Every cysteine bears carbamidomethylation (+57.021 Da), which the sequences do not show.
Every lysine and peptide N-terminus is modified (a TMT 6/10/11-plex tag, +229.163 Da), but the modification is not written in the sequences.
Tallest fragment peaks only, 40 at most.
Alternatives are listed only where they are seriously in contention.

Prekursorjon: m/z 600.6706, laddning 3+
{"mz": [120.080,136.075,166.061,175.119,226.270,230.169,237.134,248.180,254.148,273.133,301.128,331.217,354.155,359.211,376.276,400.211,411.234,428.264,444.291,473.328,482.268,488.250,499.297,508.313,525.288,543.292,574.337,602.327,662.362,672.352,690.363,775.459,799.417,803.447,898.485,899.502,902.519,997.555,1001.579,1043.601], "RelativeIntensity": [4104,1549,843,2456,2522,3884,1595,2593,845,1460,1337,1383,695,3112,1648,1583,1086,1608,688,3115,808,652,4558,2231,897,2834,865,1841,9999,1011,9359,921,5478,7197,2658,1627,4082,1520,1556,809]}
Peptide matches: {"EPSFIVVHYAGPVR": "secure"}
Modifications: only the fixed ones
Elemental formula: C82[13C]4H131N20[15N]O21
Calculated mass: 1798.9933 Da
Precursor error: -1.8 ppm
Explained intensity: 79%
Species: Homo sapiens
Observed mass: 1798.990 Da
Ions assigned: 662.362 -> y6; 690.363 -> b4; 803.447 -> b5; 799.417 -> y7; 499.297 -> y5; 120.080 -> immonium F; 902.519 -> b6; 230.169 -> tag ion; 359.211 -> b1; 543.292 -> b3; 898.485 -> y8; 175.119 -> y1; 428.264 -> y4; 237.134 -> VH internal; 400.211 -> y7 2+; 1001.579 -> b7; 136.075 -> immonium Y; 997.555 -> y9; 273.133 -> HY-CO internal; 331.217 -> a1; 301.128 -> HY internal; 411.234 -> y4-NH3; 672.352 -> b4-H2O; 525.288 -> b3-H2O; 254.148 -> GPV internal; 482.268 -> y5-NH3

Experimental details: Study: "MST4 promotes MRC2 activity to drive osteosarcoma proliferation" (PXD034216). The sample analysed here came from Homo sapiens. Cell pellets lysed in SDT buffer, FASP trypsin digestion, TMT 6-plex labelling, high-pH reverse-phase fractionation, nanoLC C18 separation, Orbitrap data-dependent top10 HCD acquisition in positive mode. Conditions of this sample: strain: SaOS-2; material: osteosarcoma cells; tmt mix: MST4 overexpression and empty vector control, three replicates each. Digested with trypsin. Fragmentation by HCD; spectra measured on Orbitrap Fusion.